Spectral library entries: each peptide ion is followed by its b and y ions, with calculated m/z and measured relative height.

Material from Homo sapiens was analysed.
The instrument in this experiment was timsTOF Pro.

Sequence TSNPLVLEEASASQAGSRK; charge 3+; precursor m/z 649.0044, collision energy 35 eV
| 303.130 | 362 | b3,
| 447.267 | 629 | y4,
| 513.267 | 672 | b5,
| 518.305 | 422 | y5,
| 546.276 | 1000 | y11++,
| 610.797 | 896 | y12++,
| 612.335 | 664 | b6,
| 646.363 | 741 | y6,
| 667.339 | 896 | y13++,
| 716.873 | 862 | y14++,
| 733.395 | 448 | y7,
| 773.415 | 793 | y15++,
| 804.432 | 491 | y8,
| 821.942 | 707 | y16++,
| 891.464 | 474 | y9,
| 962.501 | 379 | y10,
| 1091.544 | 414 | y11,
| 1220.587 | 586 | y12,
| 1333.671 | 509 | y13

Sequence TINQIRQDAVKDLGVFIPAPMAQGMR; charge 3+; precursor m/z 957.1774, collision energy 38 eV
| 536.276 | 676 | y10++,
| 744.397 | 750 | y14++,
| 748.415 | 860 | b13++,
| 826.460 | 750 | b15++,
| 899.994 | 794 | b16++,
| 956.536 | 596 | b17++,
| 958.460 | 1000 | y9,
| 1071.544 | 603 | y10,
| 1139.617 | 515 | b10,
| 1374.702 | 302 | y13,
| 1487.786 | 147 | y14

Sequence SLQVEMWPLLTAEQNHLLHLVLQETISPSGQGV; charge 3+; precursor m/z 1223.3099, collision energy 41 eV
| 329.182 | 650 | b3,
| 360.188 | 534 | y4,
| 428.250 | 595 | b4,
| 544.273 | 515 | y6,
| 557.293 | 1000 | b5,
| 631.305 | 356 | y7,
| 688.333 | 644 | b6,
| 845.436 | 258 | y9,
| 874.413 | 466 | b7,
| 1185.624 | 356 | y22++,
| 1197.634 | 423 | b10,
| 1397.759 | 448 | y26++,
| 1490.798 | 411 | y27++

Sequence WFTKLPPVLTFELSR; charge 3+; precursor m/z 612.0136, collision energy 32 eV
| 387.221 | 837 | b6++,
| 504.278 | 692 | y4,
| 563.298 | 419 | b4,
| 651.346 | 325 | y5,
| 676.382 | 735 | b5,
| 752.394 | 1000 | y6,
| 773.434 | 684 | b6,
| 865.478 | 658 | y7,
| 870.487 | 461 | b7,
| 964.546 | 556 | y8,
| 969.556 | 803 | b8,
| 1158.652 | 692 | y10

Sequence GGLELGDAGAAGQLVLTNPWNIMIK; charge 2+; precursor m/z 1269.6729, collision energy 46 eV
| 642.309 | 111 | b7,
| 713.346 | 111 | b8,
| 770.368 | 414 | b9,
| 841.405 | 646 | b10,
| 901.496 | 636 | y7,
| 1116.587 | 1000 | y9

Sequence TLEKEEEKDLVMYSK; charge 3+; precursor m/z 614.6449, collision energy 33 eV
| 234.145 | 800 | y2,
| 397.208 | 557 | y3,
| 492.265 | 817 | y8++,
| 528.249 | 548 | y4,
| 551.767 | 982 | b9++,
| 601.319 | 313 | b5,
| 621.308 | 1000 | y10++,
| 657.843 | 130 | b11++,
| 685.829 | 783 | y11++,
| 730.362 | 304 | b6,
| 804.895 | 948 | b13++,
| 814.398 | 991 | y13++,
| 855.428 | 783 | y7,
| 859.404 | 487 | b7,
| 1102.526 | 687 | b9,
| 1112.566 | 113 | y9,
| 1314.679 | 687 | b11

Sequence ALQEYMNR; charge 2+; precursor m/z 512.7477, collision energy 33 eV
| 175.119 | 91 | y1,
| 289.162 | 1000 | y2,
| 420.202 | 929 | y3,
| 583.266 | 677 | y4,
| 712.308 | 556 | y5,
| 840.367 | 525 | y6